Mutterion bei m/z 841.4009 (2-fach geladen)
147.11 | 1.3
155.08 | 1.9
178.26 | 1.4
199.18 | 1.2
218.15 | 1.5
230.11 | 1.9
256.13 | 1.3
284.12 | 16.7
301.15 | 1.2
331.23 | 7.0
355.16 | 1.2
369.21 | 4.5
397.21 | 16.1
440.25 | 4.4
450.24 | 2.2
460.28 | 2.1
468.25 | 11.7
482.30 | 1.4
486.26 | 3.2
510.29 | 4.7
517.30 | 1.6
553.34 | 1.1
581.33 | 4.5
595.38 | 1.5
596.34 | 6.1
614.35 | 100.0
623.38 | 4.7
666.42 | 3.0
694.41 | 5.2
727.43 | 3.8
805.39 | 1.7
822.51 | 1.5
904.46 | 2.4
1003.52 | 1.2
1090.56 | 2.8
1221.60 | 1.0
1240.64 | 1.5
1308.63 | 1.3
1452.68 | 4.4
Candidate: TQGSSMSVVDLESDVK (prob. 90%)
Modified residues: none | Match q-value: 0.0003 | Protein: DNA topoisomerase 2-alpha (Top2a, Q01320) | Location: 1367-1382 | Species: Mus musculus | Residues the ladder does not order: T1-Q2, G3-S4, D10-V15
Identified fragments: 147.11 (y1), 230.11 (b2), 805.39 (y7), 904.46 (y8), 1003.52 (y9), 1090.56 (y10), 1221.60 (y11), 1308.63 (y12), 1452.68 (y14)

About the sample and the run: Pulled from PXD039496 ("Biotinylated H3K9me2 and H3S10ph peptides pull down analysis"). The sample originates from Mus musculus. Recorded for this sample: strain: EGFP-SSC cell line; material: spermatogonial stem cell lysate; time: 48 h differentiation co-culture; extract: biotin-streptavidin peptide pull-down, on-bead digest. The proteins underwent trypsin digestion. Run on Orbitrap Fusion Lumos. Where isotope peaks gave a fragment's charge, it was converted to its singly charged m/z.